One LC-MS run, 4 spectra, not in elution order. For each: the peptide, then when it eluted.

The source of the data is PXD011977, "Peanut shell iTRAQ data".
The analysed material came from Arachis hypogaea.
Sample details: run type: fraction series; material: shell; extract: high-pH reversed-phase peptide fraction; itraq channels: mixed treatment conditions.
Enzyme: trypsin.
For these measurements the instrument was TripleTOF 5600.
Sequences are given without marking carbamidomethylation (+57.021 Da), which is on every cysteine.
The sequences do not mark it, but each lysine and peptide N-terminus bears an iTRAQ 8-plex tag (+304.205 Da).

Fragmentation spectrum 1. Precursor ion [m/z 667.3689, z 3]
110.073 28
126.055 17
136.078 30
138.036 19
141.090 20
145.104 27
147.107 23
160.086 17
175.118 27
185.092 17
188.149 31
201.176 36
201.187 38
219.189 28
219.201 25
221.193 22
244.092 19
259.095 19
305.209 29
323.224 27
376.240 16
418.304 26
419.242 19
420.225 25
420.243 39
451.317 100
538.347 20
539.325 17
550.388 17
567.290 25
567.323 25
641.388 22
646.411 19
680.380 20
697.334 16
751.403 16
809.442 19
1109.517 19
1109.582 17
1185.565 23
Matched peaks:
451.317,y1 +K
550.388,y2 +V
539.325,y7(2+)
420.243,b1 +D
680.380,b3 +FI
809.442,b4 +E
Likeliest peptide: DFIENEGPMLVK - 0.99
RT: 31.3 min

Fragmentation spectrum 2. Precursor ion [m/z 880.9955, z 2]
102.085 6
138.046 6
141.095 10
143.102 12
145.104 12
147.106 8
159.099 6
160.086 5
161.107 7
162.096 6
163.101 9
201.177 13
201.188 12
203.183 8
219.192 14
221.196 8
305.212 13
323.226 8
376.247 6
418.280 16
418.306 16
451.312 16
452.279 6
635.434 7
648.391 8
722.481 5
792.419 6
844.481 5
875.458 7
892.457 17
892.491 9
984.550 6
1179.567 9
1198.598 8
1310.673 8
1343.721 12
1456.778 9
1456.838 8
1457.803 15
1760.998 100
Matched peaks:
451.312,y1 +K
635.434,y3 +AL
722.481,y4 +S
984.550,y6 +DF
1343.721,y9 +TEE
648.391,b3 +LTE
892.457,b5 +ED
1310.673,b9
1179.567,b8-H2O
305.212,tag ion
Likeliest peptide: LTEEDFSALK - 0.99
RT: 30.0 min

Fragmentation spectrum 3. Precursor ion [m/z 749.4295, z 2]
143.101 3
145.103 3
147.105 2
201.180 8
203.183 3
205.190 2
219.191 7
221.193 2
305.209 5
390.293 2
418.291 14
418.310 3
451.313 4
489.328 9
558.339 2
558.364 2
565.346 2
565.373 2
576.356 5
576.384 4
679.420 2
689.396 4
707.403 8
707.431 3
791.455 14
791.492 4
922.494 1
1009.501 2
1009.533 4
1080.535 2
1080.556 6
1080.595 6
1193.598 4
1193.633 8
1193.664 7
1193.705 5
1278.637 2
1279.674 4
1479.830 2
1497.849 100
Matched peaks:
451.313,y1 +K
565.346,y2 +N
791.455,y4 +PE
922.494,y5 +M
1009.533,y6 +S
1080.556,y7 +A
418.291,b1 +L
489.328,b2 +A
576.356,b3 +S
707.403,b4 +M
558.364,b3-H2O
689.396,b4-H2O
390.293,a1
1497.849,precursor
305.209,tag ion
Likeliest peptide: LASMPENK - 0.99
RT: 12.2 min

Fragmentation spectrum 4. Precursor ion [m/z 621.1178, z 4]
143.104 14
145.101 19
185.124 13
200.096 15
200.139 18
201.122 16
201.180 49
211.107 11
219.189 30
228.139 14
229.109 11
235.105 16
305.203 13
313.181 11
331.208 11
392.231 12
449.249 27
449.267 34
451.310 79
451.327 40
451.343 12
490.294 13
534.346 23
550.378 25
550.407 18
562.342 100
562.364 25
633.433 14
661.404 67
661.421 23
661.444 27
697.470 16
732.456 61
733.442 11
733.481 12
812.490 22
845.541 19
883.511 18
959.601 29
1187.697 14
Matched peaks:
451.310,y1 +K
550.378,y2 +V
812.490,y4 +DF
883.511,y5 +A
449.267,b2 +SG
562.342,b3 +L
661.421,b4 +V
732.456,b5 +A
845.541,b6 +L
959.601,b7 +N
1187.697,b9 +LD
534.346,a3
Likeliest peptide: SGLVALNLDIAQVADFVK - 0.99
RT: 57.5 min